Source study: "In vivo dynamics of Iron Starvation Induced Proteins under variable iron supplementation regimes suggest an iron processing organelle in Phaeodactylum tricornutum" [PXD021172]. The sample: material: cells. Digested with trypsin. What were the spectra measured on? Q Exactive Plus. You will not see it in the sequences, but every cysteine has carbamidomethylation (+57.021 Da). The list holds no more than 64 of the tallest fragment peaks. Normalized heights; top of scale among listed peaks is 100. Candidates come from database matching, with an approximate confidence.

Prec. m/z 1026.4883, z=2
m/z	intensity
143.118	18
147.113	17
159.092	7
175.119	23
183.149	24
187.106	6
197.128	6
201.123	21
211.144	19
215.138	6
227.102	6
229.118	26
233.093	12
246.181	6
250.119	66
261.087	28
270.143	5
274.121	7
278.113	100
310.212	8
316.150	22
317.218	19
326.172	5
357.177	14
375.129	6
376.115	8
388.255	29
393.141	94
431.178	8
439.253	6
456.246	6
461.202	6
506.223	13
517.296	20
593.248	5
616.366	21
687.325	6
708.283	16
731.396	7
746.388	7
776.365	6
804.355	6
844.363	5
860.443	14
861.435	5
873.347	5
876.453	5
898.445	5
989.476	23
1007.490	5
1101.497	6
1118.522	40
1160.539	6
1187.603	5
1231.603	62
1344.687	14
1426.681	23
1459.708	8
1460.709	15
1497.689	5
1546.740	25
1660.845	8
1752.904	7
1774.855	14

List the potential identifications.
  NYDLSDILEEEDVEAAVK | 0.99

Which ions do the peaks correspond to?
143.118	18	?
147.113	17	y1
159.092	7	?
175.119	23	?
183.149	24	?
187.106	6	?
197.128	6	?
201.123	21	internal LS
211.144	19	?
215.138	6	?
227.102	6	?
229.118	26	internal DL
233.093	12	?
246.181	6	y2
250.119	66	a2
261.087	28	b2-NH3
270.143	5	?
274.121	7	?
278.113	100	b2
310.212	8	?
316.150	22	internal DLS
317.218	19	y3
326.172	5	?
357.177	14	?
375.129	6	b3-H2O
376.115	8	b3-NH3
388.255	29	y4
393.141	94	b3
431.178	8	internal DLSD
439.253	6	?
456.246	6	?
461.202	6	?
506.223	13	b4
517.296	20	y5
593.248	5	?
616.366	21	y6
687.325	6	?
708.283	16	b6
731.396	7	y7
746.388	7	?
776.365	6	?
804.355	6	?
844.363	5	?
860.443	14	?
861.435	5	?
873.347	5	?
876.453	5	?
898.445	5	?
989.476	23	y9
1007.490	5	?
1101.497	6	y10-NH3
1118.522	40	y10
1160.539	6	?
1187.603	5	?
1231.603	62	y11
1344.687	14	y12
1426.681	23	?
1459.708	8	y13
1460.709	15	?
1497.689	5	?
1546.740	25	y14
1660.845	8	?
1752.904	7	?
1774.855	14	y16

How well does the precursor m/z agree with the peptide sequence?
Error +1.8 ppm vs. calculated m/z 1026.4864.

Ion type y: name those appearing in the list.
y1, y2, y3, y4, y5, y6, y7, y9, y10, y11, y12, y13, y14 and y16.

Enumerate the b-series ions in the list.
b2, b3, b4 and b6.

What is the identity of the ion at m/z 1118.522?
That peak, m/z 1118.522, is y10: the last 10 residues (EEEDVEAAVK), charge 1+.